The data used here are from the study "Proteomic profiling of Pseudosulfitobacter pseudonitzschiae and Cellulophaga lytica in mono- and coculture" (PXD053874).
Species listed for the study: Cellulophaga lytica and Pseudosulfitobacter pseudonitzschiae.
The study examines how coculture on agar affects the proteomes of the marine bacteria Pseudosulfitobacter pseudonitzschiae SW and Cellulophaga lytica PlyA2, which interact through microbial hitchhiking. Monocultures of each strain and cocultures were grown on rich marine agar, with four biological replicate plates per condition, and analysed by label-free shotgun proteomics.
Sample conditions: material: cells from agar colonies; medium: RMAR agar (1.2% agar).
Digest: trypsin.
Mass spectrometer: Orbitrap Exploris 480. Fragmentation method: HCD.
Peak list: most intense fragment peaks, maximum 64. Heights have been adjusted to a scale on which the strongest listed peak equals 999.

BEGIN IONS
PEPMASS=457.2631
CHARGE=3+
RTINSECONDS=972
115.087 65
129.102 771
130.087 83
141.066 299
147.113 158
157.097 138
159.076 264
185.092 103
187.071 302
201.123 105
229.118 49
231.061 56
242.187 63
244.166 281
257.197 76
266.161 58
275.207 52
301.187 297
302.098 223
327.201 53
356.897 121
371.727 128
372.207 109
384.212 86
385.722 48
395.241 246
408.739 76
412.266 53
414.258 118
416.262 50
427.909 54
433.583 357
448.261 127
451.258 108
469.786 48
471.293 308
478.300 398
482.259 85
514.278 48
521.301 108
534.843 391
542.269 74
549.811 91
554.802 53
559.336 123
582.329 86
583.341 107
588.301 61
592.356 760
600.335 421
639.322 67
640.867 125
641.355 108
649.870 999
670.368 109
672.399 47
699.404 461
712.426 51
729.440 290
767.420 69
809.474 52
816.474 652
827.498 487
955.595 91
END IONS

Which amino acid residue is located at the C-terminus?
K = lysine.

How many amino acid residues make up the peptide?
It has 13 residues.

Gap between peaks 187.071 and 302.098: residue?
The peaks are 115.027 apart, matching aspartate (D) with residue mass 115.027.

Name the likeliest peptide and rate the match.
ADDLKKVEGIGPK
Conf.: 0.99
Other contenders: nothing close

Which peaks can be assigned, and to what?
147.113 is y1+; 244.166 is y2+; 301.187 is y3+; 471.293 is y5+; 600.335 is y6+; 699.404 is y7+; 827.498 is y8+; 414.258 is y8++; 955.595 is y9+; 478.300 is y9++; 534.843 is y10++; 356.897 is y10+++; 592.356 is y11++; 395.241 is y11+++; 649.870 is y12++; 433.583 is y12+++; 187.071 is b2+; 302.098 is b3+; 385.722 is b7++; 129.102 is y1-H2O+; 130.087 is y1-NH3+; 582.329 is y6-H2O+; 469.786 is y9-NH3++; 640.867 is y12-H2O++; 641.355 is y12-NH3++; 554.802 is b11-H2O++; 159.076 is a2+; 451.258 is precursor-H2O+++; 201.123 is internal DL-CO; 229.118 is internal DL; 231.061 is internal DD; 242.187 is internal LK; 257.197 is internal KK